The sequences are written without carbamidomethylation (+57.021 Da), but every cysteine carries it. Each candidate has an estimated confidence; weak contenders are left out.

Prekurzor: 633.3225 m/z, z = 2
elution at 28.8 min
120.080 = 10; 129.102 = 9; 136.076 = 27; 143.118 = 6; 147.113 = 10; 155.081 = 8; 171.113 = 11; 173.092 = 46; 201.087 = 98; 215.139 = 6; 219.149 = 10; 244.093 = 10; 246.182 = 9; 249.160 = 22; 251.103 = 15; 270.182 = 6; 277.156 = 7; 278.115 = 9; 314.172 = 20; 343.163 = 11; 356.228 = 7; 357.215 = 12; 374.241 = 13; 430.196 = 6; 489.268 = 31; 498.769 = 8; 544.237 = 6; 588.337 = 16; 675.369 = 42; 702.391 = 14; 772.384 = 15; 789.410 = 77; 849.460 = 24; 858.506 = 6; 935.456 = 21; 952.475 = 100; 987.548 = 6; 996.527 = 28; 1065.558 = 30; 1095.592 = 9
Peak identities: 129.10 = y1-H2O, 136.08 = Imm-Y, 147.11 = y1, 173.09 = a2, 201.09 = b2, 244.09 = internal DQ, 246.18 = y2, 249.16 = internal IY-CO, 277.16 = internal IY, 278.12 = internal YN, 314.17 = b3, 343.16 = internal VDQ, 356.23 = y3-H2O, 357.22 = y3-NH3, 374.24 = y3, 430.20 = internal SVDQ, 489.27 = y4, 588.34 = y5, 675.37 = y6, 772.38 = y7-NH3, 789.41 = y7, 935.46 = y8-NH3, 952.48 = y8, 1065.56 = y9
Best candidate: AEIYNSVDQVK
Posterior probability: 0.99
Calculated mass: 1264.6299 Da; Share of listed intensity explained: 79%; Cleavages seen: 9 of 10; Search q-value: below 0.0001; Source protein: 17-beta-hydroxysteroid dehydrogenase 13 (Hsd17b13, Q8VCR2); Residues: 98-108; Protein's organism: Mus musculus

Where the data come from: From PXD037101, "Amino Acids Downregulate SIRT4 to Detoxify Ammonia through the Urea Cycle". Sample source (organism): Mus musculus. Sample details: material: liver; extract: carbamyl-lysine peptide immunoenrichment. The sample was digested using trypsin. The peptide ions were fragmented by HCD; the mass spectrometer was Orbitrap Fusion Lumos.